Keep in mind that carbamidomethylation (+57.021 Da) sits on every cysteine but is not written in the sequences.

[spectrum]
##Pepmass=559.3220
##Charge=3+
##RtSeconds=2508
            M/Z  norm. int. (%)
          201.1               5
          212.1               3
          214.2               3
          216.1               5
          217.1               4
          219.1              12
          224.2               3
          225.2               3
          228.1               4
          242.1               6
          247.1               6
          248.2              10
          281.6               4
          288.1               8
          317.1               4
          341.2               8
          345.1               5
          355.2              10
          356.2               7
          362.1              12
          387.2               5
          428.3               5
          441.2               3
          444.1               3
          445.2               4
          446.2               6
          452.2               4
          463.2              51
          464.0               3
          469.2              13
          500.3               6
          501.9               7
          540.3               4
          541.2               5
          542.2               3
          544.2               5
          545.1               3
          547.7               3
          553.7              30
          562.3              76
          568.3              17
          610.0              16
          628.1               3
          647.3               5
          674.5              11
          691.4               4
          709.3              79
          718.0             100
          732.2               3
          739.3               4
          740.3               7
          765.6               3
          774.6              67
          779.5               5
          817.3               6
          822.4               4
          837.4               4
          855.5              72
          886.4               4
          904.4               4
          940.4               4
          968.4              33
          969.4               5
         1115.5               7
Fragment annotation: 501.9 (y8(2+)), 610.0 (y10(2+)), 718.0 (y12(2+)), 774.6 (y13(2+)), 242.1 (b2), 387.2 (b7(2+)), 224.2 (b2-H2O), 225.2 (b2-NH3), 441.2 (b4-NH3), 214.2 (a2), 674.5 (y11(2+) or b6), 553.7 (parent-H2O(3+))
Sequence: KLSESEVFAQLIRR, 99%
Mods: none; Calculated monoisotopic mass: 1674.9417 Da; Matched intensity: 31%; Backbone bonds with an ion: 5 of 13; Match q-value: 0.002; Source protein: Major intracellular serine protease (isp, P11018); Position in protein: 270-283; Precursor neutral mass: 1674.944 Da

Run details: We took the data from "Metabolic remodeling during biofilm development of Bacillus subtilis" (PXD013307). The origin of the sample is Bacillus subtilis subsp. subtilis NCIB 3610 = ATCC 6051 = DSM 10. Peptides were generated by digestion with trypsin. MS/MS fragmentation: HCD. Fragments were measured at unit resolution, so match them within 0.5 m/z.